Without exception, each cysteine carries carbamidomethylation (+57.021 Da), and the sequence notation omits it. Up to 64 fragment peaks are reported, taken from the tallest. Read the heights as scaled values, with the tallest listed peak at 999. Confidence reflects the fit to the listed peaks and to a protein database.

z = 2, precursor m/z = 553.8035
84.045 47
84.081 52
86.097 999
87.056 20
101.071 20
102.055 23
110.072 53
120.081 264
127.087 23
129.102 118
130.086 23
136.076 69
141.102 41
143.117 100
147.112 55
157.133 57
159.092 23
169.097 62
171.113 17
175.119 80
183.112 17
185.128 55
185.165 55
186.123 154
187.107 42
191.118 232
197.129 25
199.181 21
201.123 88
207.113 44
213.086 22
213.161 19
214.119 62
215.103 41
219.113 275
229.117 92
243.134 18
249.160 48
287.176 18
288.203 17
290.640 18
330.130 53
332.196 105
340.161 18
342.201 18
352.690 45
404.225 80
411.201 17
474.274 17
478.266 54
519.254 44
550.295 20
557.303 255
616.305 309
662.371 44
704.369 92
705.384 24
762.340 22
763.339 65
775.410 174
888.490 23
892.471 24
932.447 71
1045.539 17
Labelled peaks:
147.112 → y1
557.303 → y5
704.369 → y6
352.690 → y6^2
775.410 → y7
888.490 → y8
219.113 → b2
332.196 → b3
550.295 → b5
129.102 → y1-18
130.086 → y1-17
201.123 → y2-17
191.118 → a2
157.133 → int(IA-28)
185.128 → int(IA)
340.161 → int(PNQ)
84.045 → imm Q-17
84.081 → imm K-17
86.097 → imm L/I
87.056 → imm N
101.071 → imm Q
120.081 → imm F
Call: AFIAFPNQAK
Probability: 0.99
Elemental formula: C53H79N13O13
Theoretical neutral mass: 1105.5920 Da
Mass error: +0.4 ppm
Explained intensity: 60%
Cleavages seen: 5 of 9
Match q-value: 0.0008
Organism: Nematostella vectensis
Measured neutral mass: 1105.592 Da
Peptide ends: one end was not made by the enzyme
Residues whose order the peaks leave open: A1-F2, P6-A9

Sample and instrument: The sample material stems from Nematostella vectensis. Proteolytic enzyme: trypsin. These spectra were measured on Q Exactive. The software merged each recognised isotope cluster into one peak at charge 1.